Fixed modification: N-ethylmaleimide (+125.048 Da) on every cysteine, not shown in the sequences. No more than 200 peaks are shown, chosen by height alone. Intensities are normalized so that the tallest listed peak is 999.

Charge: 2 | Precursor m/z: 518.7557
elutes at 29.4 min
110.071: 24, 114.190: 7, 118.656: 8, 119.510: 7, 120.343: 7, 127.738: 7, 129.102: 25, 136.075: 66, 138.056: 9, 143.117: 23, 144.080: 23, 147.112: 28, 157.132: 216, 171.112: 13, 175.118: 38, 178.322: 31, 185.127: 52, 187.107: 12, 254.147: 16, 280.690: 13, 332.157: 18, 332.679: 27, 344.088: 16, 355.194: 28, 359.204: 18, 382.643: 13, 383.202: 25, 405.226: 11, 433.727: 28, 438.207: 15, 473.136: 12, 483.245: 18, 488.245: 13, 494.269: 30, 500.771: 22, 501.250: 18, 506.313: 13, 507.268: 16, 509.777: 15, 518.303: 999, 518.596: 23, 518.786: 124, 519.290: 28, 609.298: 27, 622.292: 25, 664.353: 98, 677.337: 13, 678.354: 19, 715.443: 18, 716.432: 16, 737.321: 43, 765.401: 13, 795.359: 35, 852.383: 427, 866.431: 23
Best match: AIGGEDGYVR
Posterior probability: 99%
PTMs: none
Calculated mass: 1035.4985 Da
Precursor error: -1.6 ppm
Explained intensity: 32%
Bonds covered: 5 of 9
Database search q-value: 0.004
Precursor neutral mass: 1035.497 Da
Identified fragments: 136.075: Y immonium, 143.117: internal IG-CO, 157.132: a2, 171.112: internal IG, 175.118: y1, 185.127: b2, 494.269: y4, 609.298: y5, 795.359: y7, 852.383: y8

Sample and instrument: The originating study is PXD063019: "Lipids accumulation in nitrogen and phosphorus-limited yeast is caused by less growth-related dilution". Species listed for the study: Yarrowia lipolytica and Rhodotorula toruloides. Conditions of this sample: strain: IFO0880; material: cells; method: label-free data-dependent acquisition, Orbitrap Fusion Lumos. The peptides come from proteins digested with trypsin. Fragmentation method: HCD.